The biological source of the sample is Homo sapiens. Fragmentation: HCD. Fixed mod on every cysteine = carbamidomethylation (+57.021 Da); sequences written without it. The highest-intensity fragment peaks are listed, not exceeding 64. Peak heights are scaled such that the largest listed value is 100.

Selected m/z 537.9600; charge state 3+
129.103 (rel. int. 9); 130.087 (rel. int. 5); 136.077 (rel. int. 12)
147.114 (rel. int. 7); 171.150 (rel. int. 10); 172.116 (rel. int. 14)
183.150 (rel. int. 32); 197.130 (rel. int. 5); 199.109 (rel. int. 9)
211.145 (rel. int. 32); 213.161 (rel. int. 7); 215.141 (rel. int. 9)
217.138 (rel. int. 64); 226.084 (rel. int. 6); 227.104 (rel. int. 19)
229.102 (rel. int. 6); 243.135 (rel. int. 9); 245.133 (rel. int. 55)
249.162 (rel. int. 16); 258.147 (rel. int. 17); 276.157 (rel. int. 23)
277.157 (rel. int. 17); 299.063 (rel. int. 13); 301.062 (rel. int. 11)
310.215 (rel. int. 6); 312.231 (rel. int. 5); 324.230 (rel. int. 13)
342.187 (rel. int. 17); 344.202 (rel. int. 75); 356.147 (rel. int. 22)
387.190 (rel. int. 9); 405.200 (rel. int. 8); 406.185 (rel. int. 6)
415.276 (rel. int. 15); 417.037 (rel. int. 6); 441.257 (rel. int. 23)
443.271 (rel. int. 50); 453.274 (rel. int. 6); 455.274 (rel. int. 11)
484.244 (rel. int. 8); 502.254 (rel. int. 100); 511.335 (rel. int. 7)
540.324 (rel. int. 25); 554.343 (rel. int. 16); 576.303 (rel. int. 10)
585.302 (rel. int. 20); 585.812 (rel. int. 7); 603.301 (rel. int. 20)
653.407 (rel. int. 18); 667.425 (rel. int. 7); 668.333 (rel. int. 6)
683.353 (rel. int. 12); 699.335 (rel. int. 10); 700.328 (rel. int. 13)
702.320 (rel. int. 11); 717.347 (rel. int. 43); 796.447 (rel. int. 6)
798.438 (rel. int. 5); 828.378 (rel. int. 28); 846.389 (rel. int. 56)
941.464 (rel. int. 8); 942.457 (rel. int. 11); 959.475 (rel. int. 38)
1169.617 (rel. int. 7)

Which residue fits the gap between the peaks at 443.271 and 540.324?
Gap 97.053: proline (P), residue mass 97.053.

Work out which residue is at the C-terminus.
Lysine [K].

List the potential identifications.
  MLVVPIIENTPEEK, 90%

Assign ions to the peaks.
147.114 -> y_1; 276.157 -> y_2; 405.200 -> y_3; 502.254 -> y_4; 603.301 -> y_5; 717.347 -> y_6; 846.389 -> y_7; 959.475 -> y_8; 1169.617 -> y_10; 245.133 -> b_2; 344.202 -> b_3; 443.271 -> b_4; 540.324 -> b_5; 653.407 -> b_6; 129.103 -> y_1-H2O; 130.087 -> y_1-NH3; 258.147 -> y_2-H2O; 387.190 -> y_3-H2O; 484.244 -> y_4-H2O; 699.335 -> y_6-H2O; 828.378 -> y_7-H2O; 941.464 -> y_8-H2O; 576.303 -> y_10-H2O(2+); 217.138 -> a_2; 415.276 -> a_4; 183.150 -> PI-CO internal; 197.130 -> VP internal; 199.109 -> TP internal; 211.145 -> PI internal; 213.161 -> LV internal; 215.141 -> IE-CO internal; 227.104 -> PE internal; 243.135 -> IE internal; 310.215 -> VPI internal; 312.231 -> LVV internal; 324.230 -> PII internal; 356.147 -> PEE internal; 453.274 -> PIIE internal

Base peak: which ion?
Peak m/z 502.254 -> y_4: the last 4 residues (PEEK), charge 1+.

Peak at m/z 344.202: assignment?
Ion: b_3. m/z: 344.202. Corresponds to the first 3 residues (MLV), charge 1+.